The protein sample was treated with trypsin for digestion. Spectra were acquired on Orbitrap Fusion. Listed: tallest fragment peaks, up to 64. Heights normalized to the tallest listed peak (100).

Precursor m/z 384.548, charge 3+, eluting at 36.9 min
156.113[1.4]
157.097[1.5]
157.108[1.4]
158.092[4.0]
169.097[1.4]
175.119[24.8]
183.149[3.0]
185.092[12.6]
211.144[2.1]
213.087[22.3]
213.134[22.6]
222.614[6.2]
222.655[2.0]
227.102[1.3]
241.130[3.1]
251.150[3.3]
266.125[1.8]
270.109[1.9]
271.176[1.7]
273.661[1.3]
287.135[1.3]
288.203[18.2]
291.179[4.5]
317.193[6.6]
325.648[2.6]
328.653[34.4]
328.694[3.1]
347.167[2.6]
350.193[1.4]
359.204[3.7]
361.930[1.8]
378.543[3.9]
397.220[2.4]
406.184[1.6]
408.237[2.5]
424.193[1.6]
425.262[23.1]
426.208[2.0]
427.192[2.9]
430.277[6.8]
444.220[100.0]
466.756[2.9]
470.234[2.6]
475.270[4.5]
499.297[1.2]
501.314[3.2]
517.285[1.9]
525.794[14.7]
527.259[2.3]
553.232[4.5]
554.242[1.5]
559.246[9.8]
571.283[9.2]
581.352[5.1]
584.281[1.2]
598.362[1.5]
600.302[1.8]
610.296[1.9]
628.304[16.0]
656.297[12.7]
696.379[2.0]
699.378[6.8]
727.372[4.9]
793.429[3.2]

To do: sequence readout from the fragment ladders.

In neutral form, the 3+ precursor at m/z 384.548 has a mass of 1150.622 Da.

Reading from the C-terminal end, the y series starts at water plus a proton (19.018):
y1 175.119: +156.101 = R
y2 288.203: +113.084 = L/I
y3 425.262: +137.059 = H
y 581.352: +156.090 = tentatively R, or G + V, order unknown
y 696.379: +115.027 = D
y 793.429: +97.050 = P
MH+ exceeds the last y ion by 358.20, corresponding to a gap, left open

In the b series, reading runs from the N-terminus and begins at a proton (1.007):
b 359.204: +358.197 = a gap, left open
b 571.283: +212.079 = tentatively D + P, order unknown
b 628.304: +57.021 = G
b 727.372: +99.068 = V
Interval from the last b ion to the full peptide (MH+ less H2O): 406.25 = a gap, left open

Partial sequence: <358.197>PDGVHLR. I and L are not distinguished.

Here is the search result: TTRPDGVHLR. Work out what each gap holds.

TTR accounts for the 358.197 gap (calc. 358.196).
Whole peptide: calculated 1150.621 Da, measured 1150.622.

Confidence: 99%
Annotation:
- 157.097: int(GV)
- 157.108: y1-H2O+
- 158.092: y1-NH3+
- 175.119: y1+
- 185.092: b2-H2O+
- 213.087: int(PD)
- 213.134: y3++
- 251.150: int(HL)
- 270.109: int(PDG)
- 271.176: y2-NH3+
- 288.203: y2+
- 291.179: y5++
- 359.204: b3+
- 378.543: precursor-H2O+++
- 397.220: y7++
- 408.237: y3-NH3+
- 425.262: y3+
- 426.208: int(RPDG)
- 466.756: y8-NH3++
- 470.234: int(TRPD)
- 475.270: y8++
- 517.285: y9-NH3++
- 525.794: y9++
- 571.283: b5+
- 581.352: y5+
- 610.296: b6-H2O+
- 628.304: b6+
- 696.379: y6+
- 699.378: a7+
- 727.372: b7+
- 793.429: y7+
Probably co-isolated: AGHSAEPALAAR [z=3] - b3+ 266.125, y3+ 317.193, b5+ 424.193, y4+ 430.277, y5+ 501.314, y6+ 598.362